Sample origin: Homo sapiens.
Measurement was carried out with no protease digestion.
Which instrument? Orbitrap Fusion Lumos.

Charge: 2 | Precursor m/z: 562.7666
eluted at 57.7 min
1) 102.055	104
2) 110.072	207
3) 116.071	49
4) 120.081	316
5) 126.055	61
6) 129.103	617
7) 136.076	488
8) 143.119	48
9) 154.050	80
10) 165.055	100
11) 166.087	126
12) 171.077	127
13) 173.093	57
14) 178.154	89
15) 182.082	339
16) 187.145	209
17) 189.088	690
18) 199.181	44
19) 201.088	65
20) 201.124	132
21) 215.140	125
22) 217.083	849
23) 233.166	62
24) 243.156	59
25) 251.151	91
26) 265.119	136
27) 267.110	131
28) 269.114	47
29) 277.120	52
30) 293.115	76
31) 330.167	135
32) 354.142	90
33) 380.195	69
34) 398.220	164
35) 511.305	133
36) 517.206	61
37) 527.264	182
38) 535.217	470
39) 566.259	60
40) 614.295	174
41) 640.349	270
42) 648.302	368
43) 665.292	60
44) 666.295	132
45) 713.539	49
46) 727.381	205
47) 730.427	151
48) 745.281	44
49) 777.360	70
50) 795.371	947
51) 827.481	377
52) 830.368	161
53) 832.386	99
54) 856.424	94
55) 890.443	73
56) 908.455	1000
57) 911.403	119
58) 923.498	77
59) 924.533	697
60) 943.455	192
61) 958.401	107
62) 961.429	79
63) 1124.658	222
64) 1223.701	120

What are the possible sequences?
SEIFLHESY (0.99)

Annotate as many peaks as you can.
908.455 = y7+, 795.371 = y6+, 217.083 = b2+, 189.088 = a2+, 136.076 = Imm-Y, 535.217 = y4+, 648.302 = y5+, 182.082 = y1+, 120.081 = Imm-F, 110.072 = Imm-H, 727.381 = b6+, 943.455 = b8+, 527.264 = int(FLHE), 398.220 = int(FLH), 330.167 = b3+, 511.305 = int(IFLH), 267.110 = int(HE), 102.055 = Imm-E, 856.424 = b7+, 251.151 = int(LH), 354.142 = int(HES), 890.443 = y7-H2O+, 777.360 = y6-H2O+, 380.195 = int(LHE), 517.206 = y4-H2O+, 269.114 = y2+